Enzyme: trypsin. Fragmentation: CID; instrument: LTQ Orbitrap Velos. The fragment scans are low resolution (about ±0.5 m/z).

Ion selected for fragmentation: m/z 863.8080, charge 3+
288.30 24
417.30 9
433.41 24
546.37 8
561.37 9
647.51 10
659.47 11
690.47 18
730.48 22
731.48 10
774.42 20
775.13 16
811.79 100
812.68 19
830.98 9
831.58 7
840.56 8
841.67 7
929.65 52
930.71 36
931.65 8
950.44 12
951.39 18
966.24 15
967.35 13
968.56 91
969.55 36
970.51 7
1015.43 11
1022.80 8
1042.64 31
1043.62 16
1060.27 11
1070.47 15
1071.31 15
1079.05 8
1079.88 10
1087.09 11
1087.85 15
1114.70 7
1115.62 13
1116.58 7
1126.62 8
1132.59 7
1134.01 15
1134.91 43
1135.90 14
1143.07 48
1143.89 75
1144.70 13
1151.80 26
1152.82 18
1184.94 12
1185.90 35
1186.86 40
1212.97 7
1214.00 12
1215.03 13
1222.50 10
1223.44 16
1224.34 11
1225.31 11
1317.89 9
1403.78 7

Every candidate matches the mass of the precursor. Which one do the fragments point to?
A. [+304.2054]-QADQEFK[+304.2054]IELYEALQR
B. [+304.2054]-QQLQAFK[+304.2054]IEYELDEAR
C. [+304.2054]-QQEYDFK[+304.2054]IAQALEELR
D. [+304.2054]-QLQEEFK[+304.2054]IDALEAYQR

Answer: C ([+304.2054]-QQEYDFK[+304.2054]IAQALEELR). Matched b and y fragment ions: 6 for A, 5 for B, 22 for C and 7 for D.

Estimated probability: 99%
Ions assigned:
288.30 y2
417.30 y3
546.37 y4
659.47 y5
730.48 y6
929.65 y8
1042.64 y9
811.79 y11 2+
1015.43 y14 2+
433.41 b1
561.37 b2
690.47 b3
968.56 b5
1115.62 b6
774.42 b7 2+
830.98 b8 2+
966.24 b11 2+
1022.80 b12 2+
1087.09 b13 2+
1151.80 b14 2+
840.56 y7-H2O
950.44 b5-H2O or y13 2+
731.48 y6 isotope
969.55 b5 isotope
1043.62 y9 isotope
1116.58 b6 isotope